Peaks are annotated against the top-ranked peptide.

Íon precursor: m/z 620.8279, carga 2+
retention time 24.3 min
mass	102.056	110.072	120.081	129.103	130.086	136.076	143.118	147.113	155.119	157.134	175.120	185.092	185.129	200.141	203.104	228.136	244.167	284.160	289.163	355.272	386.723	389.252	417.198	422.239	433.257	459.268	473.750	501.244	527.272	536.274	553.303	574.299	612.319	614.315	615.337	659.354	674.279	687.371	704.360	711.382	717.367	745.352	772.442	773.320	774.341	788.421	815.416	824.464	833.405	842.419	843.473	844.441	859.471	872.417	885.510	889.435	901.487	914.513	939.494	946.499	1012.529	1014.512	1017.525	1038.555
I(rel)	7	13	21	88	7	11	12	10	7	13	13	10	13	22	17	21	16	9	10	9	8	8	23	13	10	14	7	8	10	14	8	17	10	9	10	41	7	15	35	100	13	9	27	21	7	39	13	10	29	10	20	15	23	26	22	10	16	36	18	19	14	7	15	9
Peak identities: 175.120 (y1) | 289.163 (y3) | 501.244 (y5) | 711.382 (y7) | 824.464 (y8) | 939.494 (y9) | 1038.555 (y10) | 203.104 (b2) | 417.198 (b4) | 185.092 (b2-H2O) | 284.160 (b3-H2O) | 612.319 (p-NH3++)
What it could be:
1) TTVDIPLPDGGR	good
Formula: C53H89N15O19
Precursor mass error: -3.8 ppm
Intensity explained: 21%
Bond coverage: 7 of 11
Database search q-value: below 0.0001
Source protein: Cobalt-precorrin-5B C(1)-methyltransferase (cbiD, A0A8S0WZD1)
Protein positions: 82-93
Protein's organism: Acididesulfobacillus acetoxydans
Measured neutral mass: 1239.641 Da
Residues whose order the peaks leave open: P6-L7, P8-D9
Likely co-fragmented peptide: SDDREAVVKATLDAVNR, charge 3, m/z 620.33; its peaks: 459.268 (y4) | 574.299 (y5) | 674.279 (b6) | 859.471 (y8) | 872.417 (b8)

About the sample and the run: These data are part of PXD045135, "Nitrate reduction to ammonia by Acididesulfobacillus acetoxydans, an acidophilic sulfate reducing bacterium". The sample was taken from Acididesulfobacillus acetoxydans. Sample conditions: strain: DSM 29876; material: cells; medium: anoxic basal medium with glycerol and yeast extract; time: mid-exponential phase; treatment: nitrate as electron acceptor (20 mM nitrate). Protease: trypsin. Spectra were recorded on Orbitrap Exploris 480 using HCD fragmentation.